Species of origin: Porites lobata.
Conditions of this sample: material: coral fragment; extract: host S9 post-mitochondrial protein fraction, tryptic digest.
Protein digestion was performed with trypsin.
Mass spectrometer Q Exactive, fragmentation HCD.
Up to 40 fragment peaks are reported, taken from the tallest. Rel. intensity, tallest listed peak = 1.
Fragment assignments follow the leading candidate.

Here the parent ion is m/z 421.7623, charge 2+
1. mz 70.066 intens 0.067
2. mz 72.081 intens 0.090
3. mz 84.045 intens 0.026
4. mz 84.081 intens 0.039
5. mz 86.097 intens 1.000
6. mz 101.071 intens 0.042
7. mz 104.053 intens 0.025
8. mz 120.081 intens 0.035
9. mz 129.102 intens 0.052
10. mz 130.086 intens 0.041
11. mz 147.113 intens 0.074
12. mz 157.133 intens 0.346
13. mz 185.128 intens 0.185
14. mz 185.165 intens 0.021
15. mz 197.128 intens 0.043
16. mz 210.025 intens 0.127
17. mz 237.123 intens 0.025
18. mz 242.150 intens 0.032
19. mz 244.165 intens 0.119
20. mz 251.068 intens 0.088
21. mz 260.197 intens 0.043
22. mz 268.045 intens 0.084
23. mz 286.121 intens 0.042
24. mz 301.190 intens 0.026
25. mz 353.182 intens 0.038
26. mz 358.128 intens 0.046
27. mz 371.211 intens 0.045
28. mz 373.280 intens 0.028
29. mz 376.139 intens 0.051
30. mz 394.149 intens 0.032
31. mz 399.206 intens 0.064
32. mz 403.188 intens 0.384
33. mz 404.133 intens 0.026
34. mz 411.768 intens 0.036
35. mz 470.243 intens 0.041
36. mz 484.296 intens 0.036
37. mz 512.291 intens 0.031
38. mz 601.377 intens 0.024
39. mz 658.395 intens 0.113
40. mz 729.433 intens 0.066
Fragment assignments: 147.113 (y1), 260.197 (y2), 373.280 (y3), 601.377 (y5), 301.190 (y5^2), 658.395 (y6), 729.433 (y7), 185.128 (b2), 242.150 (b3), 470.243 (b5), 129.102 (y1-H2O), 130.086 (y1-NH3), 157.133 (a2), 286.121 (GPM internal), 399.206 (GPML internal), 70.066 (imm(P)), 84.081 (imm(K-NH3)), 86.097 (imm(L/I)), 104.053 (imm(M))
Proposed peptide: LAGPMLIK (secure, 99%)
Molecular formula: C39H71N9O9S | Monoisotopic mass: 841.5095 Da | Precursor mass error: +0.6 ppm | Share of listed intensity explained: 62% | Order not shown by the fragments: P4-M5